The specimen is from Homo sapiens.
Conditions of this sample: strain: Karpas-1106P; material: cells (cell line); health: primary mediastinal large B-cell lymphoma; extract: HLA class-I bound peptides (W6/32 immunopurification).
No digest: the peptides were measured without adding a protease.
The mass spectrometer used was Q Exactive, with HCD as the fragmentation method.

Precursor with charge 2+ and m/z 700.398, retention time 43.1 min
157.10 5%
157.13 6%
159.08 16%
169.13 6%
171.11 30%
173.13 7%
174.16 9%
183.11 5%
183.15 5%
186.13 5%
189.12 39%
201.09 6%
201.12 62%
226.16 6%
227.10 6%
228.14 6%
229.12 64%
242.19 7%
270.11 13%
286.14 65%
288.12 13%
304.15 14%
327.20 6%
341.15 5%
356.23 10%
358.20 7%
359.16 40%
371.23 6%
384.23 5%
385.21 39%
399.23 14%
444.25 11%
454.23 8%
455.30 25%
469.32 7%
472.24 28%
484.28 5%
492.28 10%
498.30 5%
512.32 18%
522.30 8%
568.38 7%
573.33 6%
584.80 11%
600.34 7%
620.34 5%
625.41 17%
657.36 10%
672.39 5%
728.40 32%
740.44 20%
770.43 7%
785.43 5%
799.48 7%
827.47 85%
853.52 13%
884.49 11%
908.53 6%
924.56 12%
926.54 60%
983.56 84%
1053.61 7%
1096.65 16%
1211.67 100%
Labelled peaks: 157.10 (int(VG)) | 159.08 (b2) | 171.11 (y2-H2O) | 186.13 (int(KG)) | 189.12 (y2) | 201.09 (int(EA)) | 201.12 (int(ID-CO)) | 228.14 (int(GAV)) | 229.12 (int(ID)) | 242.19 (int(IK)) | 270.11 (b3-H2O) | 286.14 (y3-H2O) | 288.12 (b3) | 304.15 (y3) | 327.20 (int(GAVV)) | 341.15 (b4-H2O) | 356.23 (int(KGAV)) | 359.16 (b4) | 385.21 (int(VGID)) | 399.23 (y4-H2O) | 444.25 (a5) | 454.23 (b5-H2O) | 472.24 (b5) | 492.28 (b11^2) | 573.33 (y6) | 600.34 (b6) | 657.36 (b7) | 672.39 (y7) | 728.40 (b8) | 799.48 (a9) | 827.47 (b9) | 908.53 (b10-H2O) | 926.54 (b10) | 983.56 (b11) | 1096.65 (b12) | 1211.67 (b13)
Ranking:
1. ASEAIKGAVVGIDLG (prob. 99%)
PTMs: none | Monoisotopic mass: 1398.7718 Da | Share of listed intensity explained: 79% | Bond coverage: 12 of 14 | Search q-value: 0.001 | Residues whose order the peaks leave open: A1-S2, L14-G15